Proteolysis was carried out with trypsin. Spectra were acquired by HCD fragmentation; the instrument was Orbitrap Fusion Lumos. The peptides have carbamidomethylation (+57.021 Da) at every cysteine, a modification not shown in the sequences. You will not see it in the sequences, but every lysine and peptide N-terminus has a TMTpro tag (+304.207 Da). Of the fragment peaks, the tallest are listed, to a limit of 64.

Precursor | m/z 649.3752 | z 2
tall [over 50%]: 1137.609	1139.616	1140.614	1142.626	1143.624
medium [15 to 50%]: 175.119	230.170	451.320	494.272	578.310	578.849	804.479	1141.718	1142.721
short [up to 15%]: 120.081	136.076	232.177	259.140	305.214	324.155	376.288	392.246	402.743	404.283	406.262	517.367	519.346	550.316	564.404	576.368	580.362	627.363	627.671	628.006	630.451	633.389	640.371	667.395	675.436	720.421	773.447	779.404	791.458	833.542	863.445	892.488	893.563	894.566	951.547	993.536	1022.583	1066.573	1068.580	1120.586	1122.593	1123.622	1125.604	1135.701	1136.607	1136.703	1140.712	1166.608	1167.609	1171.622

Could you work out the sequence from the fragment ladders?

From precursor m/z 649.3752 and charge 2+, the neutral mass comes to 1296.736 Da.

y-ion series, C-terminus onward, starting at 19.018 (water plus a proton):
y1 175.119: +156.101 = R
y? 494.272: +319.153 = possibly R + Y
y? 779.404: +285.132 = possibly E + R, or V + W
y? 892.488: +113.084 = L/I
End of the y ladder to MH+: 405.26 = T with the terminal +304.21

For the b series, read from the N-terminus and start from a proton (1.007):
b1 406.262: +405.255 = T with the terminal +304.21
b2 519.346: +113.084 = L/I
b3 576.368: +57.022 = G
b4 675.436: +99.068 = V
b5 804.479: +129.043 = E
b6 951.547: +147.068 = F
b7 1022.583: +71.036 = A
b8 1123.622: +101.039 = T
From the last b ion up to MH+ less water: 156.11 = R

Matched peptide: TIGVEFATR. Calculated mass: 1296.736 Da. The mass differences alone cannot distinguish L from I.

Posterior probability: 99%
Marked peaks:
| m/z | ion |
|---|---|
| 804.48 | b_5 |
| 494.27 | y_4 |
| 175.12 | y_1 |
| 892.49 | y_8 |
| 779.40 | y_7 |
| 640.37 | precursor-H2O++ |
| 675.44 | b_4 |
| 406.26 | b_1 |
| 1022.58 | b_7 |
| 951.55 | b_6 |
| 305.21 | cleaved tag |
| 576.37 | b_3 |
| 259.14 | y_2-NH3 |
| 120.08 | F immonium |
| 519.35 | b_2 |
| 1123.62 | b_8 |